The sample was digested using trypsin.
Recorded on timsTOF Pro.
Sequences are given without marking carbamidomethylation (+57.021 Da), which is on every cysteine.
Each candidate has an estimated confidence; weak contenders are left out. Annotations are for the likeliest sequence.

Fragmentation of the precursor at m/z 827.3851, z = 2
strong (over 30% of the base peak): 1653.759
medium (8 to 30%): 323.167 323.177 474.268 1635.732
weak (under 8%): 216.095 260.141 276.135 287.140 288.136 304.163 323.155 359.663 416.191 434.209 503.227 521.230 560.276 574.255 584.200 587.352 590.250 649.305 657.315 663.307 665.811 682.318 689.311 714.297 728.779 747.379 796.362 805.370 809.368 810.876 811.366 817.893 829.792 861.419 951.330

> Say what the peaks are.
y2 at 304.163; y4 at 474.268; y5 at 587.352; y6 at 747.379; y7 at 861.419; b4 at 434.209; b5 at 521.230; y2-NH3 at 287.140; y12-H2O^2 at 665.811; b3-H2O at 288.136; b4-H2O at 416.191; b5-H2O at 503.227; b6-H2O at 590.250; precursor at 1653.759

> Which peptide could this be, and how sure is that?
GTFQSSGQNCIGIER
Reliability: almost certain
Runners-up: -